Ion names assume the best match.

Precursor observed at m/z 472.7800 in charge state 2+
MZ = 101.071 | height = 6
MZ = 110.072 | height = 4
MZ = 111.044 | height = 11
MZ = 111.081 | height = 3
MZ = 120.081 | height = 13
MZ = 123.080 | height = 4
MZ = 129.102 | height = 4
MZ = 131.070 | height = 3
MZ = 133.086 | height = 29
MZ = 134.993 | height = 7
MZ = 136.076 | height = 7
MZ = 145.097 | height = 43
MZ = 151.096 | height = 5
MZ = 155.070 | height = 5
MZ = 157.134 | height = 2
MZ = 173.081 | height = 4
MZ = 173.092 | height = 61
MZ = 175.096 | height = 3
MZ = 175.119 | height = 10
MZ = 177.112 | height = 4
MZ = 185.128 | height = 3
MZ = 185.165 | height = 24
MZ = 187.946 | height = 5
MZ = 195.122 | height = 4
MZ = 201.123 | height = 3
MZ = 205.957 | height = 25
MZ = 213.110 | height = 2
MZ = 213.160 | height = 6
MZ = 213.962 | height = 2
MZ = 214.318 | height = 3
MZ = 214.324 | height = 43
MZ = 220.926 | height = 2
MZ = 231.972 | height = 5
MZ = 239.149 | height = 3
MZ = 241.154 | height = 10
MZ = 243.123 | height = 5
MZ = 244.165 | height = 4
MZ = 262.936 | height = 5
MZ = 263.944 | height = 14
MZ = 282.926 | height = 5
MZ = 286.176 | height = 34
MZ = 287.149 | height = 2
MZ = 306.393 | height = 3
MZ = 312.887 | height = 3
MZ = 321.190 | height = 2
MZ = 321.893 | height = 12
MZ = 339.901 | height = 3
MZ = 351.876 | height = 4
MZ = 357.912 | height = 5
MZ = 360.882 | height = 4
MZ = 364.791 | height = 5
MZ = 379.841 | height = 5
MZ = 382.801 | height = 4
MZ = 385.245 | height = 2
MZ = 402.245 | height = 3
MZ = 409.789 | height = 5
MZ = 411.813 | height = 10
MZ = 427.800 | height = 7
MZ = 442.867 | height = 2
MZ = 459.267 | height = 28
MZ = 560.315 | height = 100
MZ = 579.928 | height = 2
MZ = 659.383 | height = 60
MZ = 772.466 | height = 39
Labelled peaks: y1 +R 175.119; y4 +GGI 402.245; y5 +G 459.267; y6 +T 560.315; y7 +V 659.383; y8 +L 772.466; b2 +TA 173.092; b3 +L 286.176; b4 +V 385.245; y7-H2O^2 321.190; a2 145.097; int. AL-CO 157.134; int. AL 185.128; int. LV-CO 185.165; int. VT 201.123; int. LV 213.160
Best candidate: TALVTGGGIR
Match confidence: 0.99
Runners-up: none
Mods: none; Calculated mass: 943.5451 Da; Error: +0.4 ppm; Share of listed intensity explained: 56%; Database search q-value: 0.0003; Organism: Synechocystis sp.; Neutral mass: 943.545 Da; Residues the ladder does not order: T1-A2, G7-I9

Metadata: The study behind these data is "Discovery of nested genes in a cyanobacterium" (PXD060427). The sample was prepared from Synechocystis sp. PCC 6803. The sample: strain: PCC 6803; material: cells; genotype: wild type with plasmid pVZ322S expressing Slr1079-3xFLAG; treatment: bait: Slr1079-3xFLAG; time: 24 h after rhamnose induction; medium: CD medium (high-density cultivation); extract: anti-FLAG co-immunoprecipitation eluate. Protease used: trypsin. Measurements were performed with Q Exactive HF as the instrument. Processing: isotope clusters collapsed and converted to charge 1; other peaks left as measured.